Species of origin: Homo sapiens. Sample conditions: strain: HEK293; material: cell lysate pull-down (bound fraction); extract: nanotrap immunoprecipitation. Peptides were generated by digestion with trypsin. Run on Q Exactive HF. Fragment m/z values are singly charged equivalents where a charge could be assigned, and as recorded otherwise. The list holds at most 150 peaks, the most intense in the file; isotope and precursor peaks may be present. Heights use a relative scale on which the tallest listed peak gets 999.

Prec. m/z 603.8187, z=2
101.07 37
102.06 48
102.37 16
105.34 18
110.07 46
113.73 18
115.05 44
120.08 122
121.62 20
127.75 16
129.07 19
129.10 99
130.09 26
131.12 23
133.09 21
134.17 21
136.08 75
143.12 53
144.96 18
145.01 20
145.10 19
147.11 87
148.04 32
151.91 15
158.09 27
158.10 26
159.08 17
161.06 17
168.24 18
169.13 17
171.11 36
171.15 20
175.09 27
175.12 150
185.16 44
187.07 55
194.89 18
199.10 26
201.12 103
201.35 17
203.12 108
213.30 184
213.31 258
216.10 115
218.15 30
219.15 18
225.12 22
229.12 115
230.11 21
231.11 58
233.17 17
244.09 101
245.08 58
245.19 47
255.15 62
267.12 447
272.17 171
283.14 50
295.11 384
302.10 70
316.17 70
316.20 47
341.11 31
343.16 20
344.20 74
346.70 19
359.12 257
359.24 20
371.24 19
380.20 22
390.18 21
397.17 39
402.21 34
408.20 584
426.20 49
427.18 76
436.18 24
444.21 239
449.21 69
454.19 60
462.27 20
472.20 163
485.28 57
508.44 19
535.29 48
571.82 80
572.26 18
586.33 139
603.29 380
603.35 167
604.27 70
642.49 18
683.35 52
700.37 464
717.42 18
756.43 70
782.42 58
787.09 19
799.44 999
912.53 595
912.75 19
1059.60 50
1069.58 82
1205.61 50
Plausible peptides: {"M(ox)FIVNTNVPR": 0.99}
Monoisotopic mass: 1205.6227 Da
Organism: Homo sapiens
Order taken from the database: none
Peak identities: 120.08 [immonium F]; 158.09 [y1-NH3]; 175.12 [y1]; 216.10 [internal-NT]; 231.11 [b2-CH4SO]; 255.15 [y2-NH3]; 267.12 [a2]; 272.17 [y2]; 295.11 [b2]; 344.20 [b3-CH4SO]; 371.24 [y3]; 380.20 [a3]; 390.18 [b3-H2O]; 408.20 [b3]; 485.28 [y4]; 571.82 [p-CH4SO^2]; 586.33 [y5]; 683.35 [y6-NH3]; 700.37 [y6]; 782.42 [y7-NH3]; 799.44 [y7]; 912.53 [y8]; 1059.60 [y9]